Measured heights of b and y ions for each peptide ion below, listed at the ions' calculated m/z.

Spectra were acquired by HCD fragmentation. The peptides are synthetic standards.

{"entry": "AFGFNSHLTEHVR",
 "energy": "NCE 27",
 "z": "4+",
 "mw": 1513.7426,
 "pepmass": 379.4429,
 "msms": [[175.119,18,"y1+"],[206.127,9,"y3++"],[219.113,18,"b2+"],[274.187,13,"y2+"],[297.831,2,"y7+++"],[321.172,5,"y5++"],[326.842,3,"y8+++"],[364.856,5,"y9+++"],[377.714,7,"y6++"],[411.246,24,"y3+"],[413.879,18,"y10+++"],[432.886,19,"y11+++"],[446.243,59,"y7++"],[481.909,2,"y12+++"],[489.759,42,"y8++"],[540.289,19,"y4+"],[546.781,100,"y9++"],[552.759,6,"b10++"],[620.315,18,"y10++"],[641.337,60,"y5+"],[648.826,47,"y11++"],[754.421,48,"y6+"],[891.480,9,"y7+"],[978.512,3,"y8+"]]}

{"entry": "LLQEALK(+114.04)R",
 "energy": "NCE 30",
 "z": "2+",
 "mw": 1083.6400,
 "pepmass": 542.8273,
 "msms": [[175.119,15,"y1+"],[227.175,34,"b2+"],[301.193,2,"y4++"],[355.234,13,"b3+"],[417.257,19,"y2+"],[429.743,21,"y6++"],[484.277,5,"b4+"],[486.285,18,"y7++"],[530.341,23,"y3+"],[555.314,3,"b5+"],[601.378,43,"y4+"],[730.421,77,"y5+"],[858.479,100,"y6+"],[910.536,1,"b7+"],[971.563,10,"y7+"]]}

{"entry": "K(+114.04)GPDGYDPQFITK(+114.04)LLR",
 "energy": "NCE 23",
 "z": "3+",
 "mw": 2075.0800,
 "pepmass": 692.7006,
 "msms": [[175.119,13,"y1+"],[288.203,11,"y2+"],[300.167,8,"b2+"],[372.740,7,"y5++"],[401.287,8,"y3+"],[424.183,3,"b7++"],[429.282,8,"y6++"],[472.709,2,"b8++"],[502.816,13,"y7++"],[512.246,6,"b4+"],[536.738,19,"b9++"],[569.268,1,"b5+"],[610.273,32,"b10++"],[615.372,100,"y9++"],[643.425,12,"y4+"],[666.815,16,"b11++"],[672.885,6,"y10++"],[717.338,6,"b12++"],[732.331,9,"b6+"],[744.473,43,"y5+"],[754.417,1,"y11++"],[782.928,7,"y12++"],[838.407,5,"b13++"],[847.358,58,"b7+"],[857.557,29,"y6+"],[888.968,18,"y14++"],[894.949,10,"b14++"],[917.478,4,"y15++"],[944.411,2,"b8+"],[951.491,13,"b15++"],[1004.625,22,"y7+"],[1072.469,11,"b9+"],[1132.684,2,"y8+"],[1219.538,6,"b10+"],[1229.736,3,"y9+"],[1332.622,2,"b11+"]]}

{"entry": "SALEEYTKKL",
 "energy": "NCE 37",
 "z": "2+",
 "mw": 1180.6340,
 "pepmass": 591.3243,
 "msms": [[132.102,8,"y1+"],[159.076,100,"b2+"],[260.197,53,"y2+"],[272.160,49,"b3+"],[388.292,42,"y3+"],[401.203,11,"b4+"],[455.748,19,"y7++"],[489.340,24,"y4+"],[512.290,35,"y8++"],[652.403,39,"y5+"],[781.445,58,"y6+"],[910.488,90,"y7+"],[1023.572,35,"y8+"]]}

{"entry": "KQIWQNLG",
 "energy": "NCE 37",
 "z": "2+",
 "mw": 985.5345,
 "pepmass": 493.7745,
 "msms": [[189.123,36,"y2+"],[257.161,40,"b2+"],[278.666,24,"b4++"],[370.245,100,"b3+"],[556.324,55,"b4+"],[684.383,63,"b5+"],[798.426,57,"b6+"]]}

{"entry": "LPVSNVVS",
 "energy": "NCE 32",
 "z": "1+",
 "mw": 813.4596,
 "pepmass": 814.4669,
 "msms": [[205.118,3,"y2+"],[211.144,44,"b2+"],[310.213,29,"b3+"],[397.245,22,"b4+"],[505.262,2,"y5+"],[511.287,55,"b5+"],[610.356,100,"b6+"],[701.383,13,"y7+"],[709.424,19,"b7+"]]}

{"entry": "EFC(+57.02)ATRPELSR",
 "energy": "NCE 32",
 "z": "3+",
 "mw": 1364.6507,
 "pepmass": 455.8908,
 "msms": [[175.119,9,"y1+"],[262.151,2,"y2+"],[277.118,1,"b2+"],[301.169,2,"y5++"],[375.235,6,"y3+"],[379.219,10,"y6++"],[429.743,45,"y7++"],[465.262,100,"y8++"],[504.278,2,"y4+"],[545.277,100,"y9++"],[601.330,21,"y5+"],[618.811,8,"y10++"]]}

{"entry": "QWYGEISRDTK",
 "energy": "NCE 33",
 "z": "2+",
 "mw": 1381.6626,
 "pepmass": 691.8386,
 "msms": [[147.113,12,"y1+"],[248.160,45,"y2+"],[315.145,21,"b2+"],[363.187,3,"y3+"],[453.238,6,"y8++"],[478.208,10,"b3+"],[519.289,4,"y4+"],[534.770,15,"y9++"],[606.321,30,"y5+"],[618.786,19,"b10++"],[627.809,4,"y10++"],[719.405,34,"y6+"],[848.447,15,"y7+"],[905.469,86,"y8+"],[1068.532,100,"y9+"],[1135.517,12,"b9+"],[1236.564,3,"b10+"],[1254.611,6,"y10+"]]}

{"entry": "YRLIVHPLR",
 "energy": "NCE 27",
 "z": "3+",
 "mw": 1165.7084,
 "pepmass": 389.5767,
 "msms": [[175.119,13,"y1+"],[193.132,16,"y3++"],[261.661,10,"y4++"],[288.203,6,"y2+"],[320.172,2,"b2+"],[385.256,100,"y3+"],[391.737,11,"b6++"],[433.256,5,"b3+"],[522.315,11,"y4+"],[546.340,18,"b4+"],[621.383,2,"y5+"],[645.408,54,"b5+"],[782.467,6,"b6+"]]}

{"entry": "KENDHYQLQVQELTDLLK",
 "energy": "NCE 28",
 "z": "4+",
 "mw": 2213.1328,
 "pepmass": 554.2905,
 "msms": [[147.113,5,"y1+"],[260.197,5,"y2+"],[295.181,2,"y5++"],[351.723,5,"y6++"],[373.281,6,"y3+"],[386.184,6,"b9+++"],[419.207,2,"b10+++"],[458.201,20,"b7++"],[480.274,2,"y8++"],[487.215,2,"b4+"],[488.308,9,"y4+"],[504.907,3,"b12+++"],[514.743,30,"b8++"],[578.773,100,"b9++"],[589.356,40,"y5+"],[624.274,3,"b5+"],[628.307,46,"b10++"],[692.336,14,"b11++"],[702.440,27,"y6+"],[756.857,18,"b12++"],[787.337,2,"b6+"],[831.482,42,"y7+"],[915.396,3,"b7+"],[921.437,2,"b15++"],[959.541,8,"y8+"],[1028.480,4,"b8+"],[1156.538,2,"b9+"],[1255.607,2,"b10+"]]}

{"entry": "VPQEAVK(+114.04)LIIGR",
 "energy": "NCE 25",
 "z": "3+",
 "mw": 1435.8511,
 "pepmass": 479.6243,
 "msms": [[175.119,3,"y1+"],[197.128,6,"b2+"],[229.658,3,"y4++"],[232.140,26,"y2+"],[286.200,3,"y5++"],[325.187,2,"b3+"],[345.224,89,"y3+"],[407.269,29,"y6++"],[433.740,15,"b7++"],[454.230,6,"b4+"],[456.803,6,"y7++"],[458.309,100,"y4+"],[490.282,8,"b8++"],[492.322,2,"y8++"],[525.267,37,"b5+"],[546.824,10,"b9++"],[556.843,2,"y9++"],[571.393,82,"y5+"],[603.366,2,"b10++"],[620.872,6,"y10++"],[624.335,52,"b6+"],[669.399,45,"y11++"],[813.531,6,"y6+"],[866.473,11,"b7+"],[912.599,1,"y7+"],[979.557,7,"b8+"],[983.636,1,"y8+"],[1092.641,1,"b9+"],[1112.679,1,"y9+"]]}